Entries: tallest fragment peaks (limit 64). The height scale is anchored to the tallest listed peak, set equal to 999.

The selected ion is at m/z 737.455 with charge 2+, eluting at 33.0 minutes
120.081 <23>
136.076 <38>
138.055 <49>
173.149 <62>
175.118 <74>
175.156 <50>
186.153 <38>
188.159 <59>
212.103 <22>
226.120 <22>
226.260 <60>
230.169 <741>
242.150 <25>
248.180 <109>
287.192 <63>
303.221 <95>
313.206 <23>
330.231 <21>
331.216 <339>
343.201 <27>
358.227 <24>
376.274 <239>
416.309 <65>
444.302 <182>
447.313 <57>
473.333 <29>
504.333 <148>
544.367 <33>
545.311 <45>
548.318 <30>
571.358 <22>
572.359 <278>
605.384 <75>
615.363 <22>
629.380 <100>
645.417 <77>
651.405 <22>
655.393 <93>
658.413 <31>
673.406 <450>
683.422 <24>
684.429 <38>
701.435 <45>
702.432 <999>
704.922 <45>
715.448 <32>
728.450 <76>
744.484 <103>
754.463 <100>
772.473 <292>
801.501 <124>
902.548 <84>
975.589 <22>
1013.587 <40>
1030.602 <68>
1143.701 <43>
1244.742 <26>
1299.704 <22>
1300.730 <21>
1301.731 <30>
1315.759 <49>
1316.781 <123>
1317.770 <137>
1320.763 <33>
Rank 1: [TMT6plex]-TIQTVPTGAK[TMT6plex]
Certainty: high, 99%
Modifications: a TMT 6/10/11-plex tag on the N-terminus and a TMT 6/10/11-plex tag on K10 | Molecular formula: C60[13C]8H118N14[15N]2O19 | Matched intensity: 73% | Cleavages seen: 9 of 9 | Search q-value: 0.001 | Species: Homo sapiens
Labelled peaks: intact tag 230.169; internal IQ 242.150; a1 303.221; b1 331.216; y1 376.274; a2 416.309; b2 444.302; y2 447.313; y3 504.333; a3 544.367; b3 572.359; y4 605.384; b4-H2O 655.393; b4 673.406; y5-H2O 684.429; y5 702.432; precursor-H2O++ 728.450; a5 744.484; b5-H2O 754.463; b5 772.473; y6 801.501; y7 902.548; y8-NH3 1013.587; y8 1030.602

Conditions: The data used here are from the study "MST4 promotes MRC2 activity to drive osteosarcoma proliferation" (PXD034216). Source organism: Homo sapiens. Sample conditions: strain: SaOS-2; material: osteosarcoma cells; tmt mix: MST4 overexpression and empty vector control, three replicates each. enzyme=trypsin. Spectra from Orbitrap Fusion, fragmentation method HCD.